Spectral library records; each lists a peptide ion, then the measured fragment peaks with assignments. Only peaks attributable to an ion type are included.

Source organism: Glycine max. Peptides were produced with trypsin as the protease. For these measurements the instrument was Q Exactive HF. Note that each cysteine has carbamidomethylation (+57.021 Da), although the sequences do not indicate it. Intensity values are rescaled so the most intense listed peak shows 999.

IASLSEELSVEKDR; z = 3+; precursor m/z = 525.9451
157.1333	811	a2
158.0912	64	y1-NH3
159.0759	126	internal AS
173.1281	915	internal SL-CO
175.1186	532	y1
183.1123	74	internal SL-H2O
185.1282	620	b2
189.0865	276	internal SE-CO
199.0708	111	internal SE-H2O
201.1227	370	internal SL
217.0814	382	internal SE
241.0816	35	internal EE-H2O
244.1650	35	a3
254.1494	302	b3-H2O
259.0913	113	internal EE
270.1444	94	internal SLS-H2O
272.1601	171	b3
288.1548	94	internal SLS
290.1456	107	y2
328.1143	64	internal SEE-H2O
346.1234	351	internal SEE
418.2412	220	y3
459.2090	83	internal LSEE
547.2825	364	y4
596.2921	180	y10++
646.3495	310	y5
652.8394	33	y11++
696.3510	86	y12++
696.8528	110	y12++ iso1
731.8765	64	y13++
733.3818	999	y6
846.4653	575	y7
957.5013	35	y8-H2O
975.5046	459	y8
1104.5542	242	y9
1173.5667	35	y10-H2O
1191.5846	527	y10
Confidence: high, 99%

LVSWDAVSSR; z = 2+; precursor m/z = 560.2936
86.0969	999	imm(L/I)
158.0927	24	y1-NH3
159.0918	76	imm(W)
175.1186	113	y1
185.1647	836	a2
187.1077	139	internal VS
213.1596	247	b2
246.1237	130	internal SW-CO
274.1185	68	internal SW
300.1918	39	b3
332.1575	42	y3-NH3
349.1837	65	y3
389.1450	54	internal SWD
448.2506	63	y4
460.1835	48	internal SWDA
519.2884	279	y5
634.3149	340	y6
820.3926	112	y7
907.4259	609	y8
1006.4866	31	y9
Confidence: high, 99%

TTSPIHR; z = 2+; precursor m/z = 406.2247
60.0453	126	imm(S)
70.0659	302	imm(P)
74.0608	507	a1
86.0969	104	imm(L/I)
110.0715	180	imm(H)
112.0875	51	imm(R-NH3)
158.0914	19	y1-NH3
161.0919	92	internal TS-CO
171.0764	88	internal TS-H2O
175.1074	651	a2
175.1195	515	y1
183.1495	138	internal PI-CO
185.0919	821	b2-H2O
189.0871	61	internal TS
203.1023	392	b2
211.1433	25	internal PI
261.6607	663	y4++
272.1242	184	b3-H2O
295.1498	160	y2-NH3
296.1730	154	y5-H2O++
305.1764	215	y5++
312.1776	362	y2
348.2027	30	internal PIH
425.2616	304	y3
435.2380	63	internal SPIH
505.2883	62	y4-NH3
522.3140	999	y4
591.3326	23	y5-H2O
609.3458	693	y5
Confidence: high, 99%

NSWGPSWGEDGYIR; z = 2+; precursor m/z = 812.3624
127.0863	45	internal GP-CO
136.0754	45	imm(Y)
155.0816	49	internal GP
157.0969	53	internal PS-CO
159.0916	999	imm(W)
174.0875	113	a2
175.1190	143	y1
184.0718	40	b2-H2O
185.0920	50	internal PS
202.0822	175	b2
242.1127	64	internal GPS
244.1086	35	internal WG
246.1244	43	internal SW-CO
256.1083	15	internal SW-H2O
271.1762	17	y2-NH3
274.1194	38	internal SW
288.2036	65	y2
331.1401	20	internal SWG
370.1513	152	b3-H2O
371.1367	33	b3-NH3
388.1609	244	b3
427.1707	141	b4-H2O
428.1903	42	internal SWGP
445.1815	35	b4
451.2696	15	y3
508.2883	514	y4
590.2748	128	y10++
618.7867	15	y11++
623.3157	143	y5
752.3537	86	y6
791.3755	17	y7-H2O
792.3509	15	y7-NH3
809.3784	650	y7
995.4581	271	y8
1082.4901	210	y9
1161.5382	37	y10-H2O
1179.5433	572	y10
1219.5468	63	y11-NH3
1236.5636	846	y11
1422.6378	91	y12
Confidence: high, 99%

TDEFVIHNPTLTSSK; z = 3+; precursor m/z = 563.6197
120.0809	497	imm(F)
129.1022	411	y1-H2O
130.0859	190	y1-NH3
147.1125	318	y1
185.1641	133	internal VI-CO
187.1435	49	internal TL-CO
189.0867	674	a2
199.0707	122	b2-H2O
212.1023	54	internal NP
213.1603	49	internal VI
215.1384	43	internal TL
216.1338	63	y2-H2O
217.0816	999	b2
219.1489	136	internal FV-CO
234.1450	256	y2
245.0763	344	internal DE
247.1442	114	internal FV
249.1226	216	internal EF-CO
251.1498	264	internal IH
252.1089	461	internal HN
277.1182	332	internal EF
321.1756	260	y3
328.1144	143	b3-H2O
346.1239	189	b3
350.2183	115	internal VIH
365.1929	167	internal IHN
376.1874	147	internal EFV
392.1440	238	internal DEF
422.2236	270	y4
491.2160	47	internal DEFV
492.7602	152	y9++
517.2964	43	y5-H2O
535.3072	175	y5
549.3031	46	y10++
636.3583	63	y6
715.4008	58	y7-H2O
733.4091	785	y7
847.4516	492	y8
984.5043	298	y9
1097.5947	100	y10
Confidence: high, 99%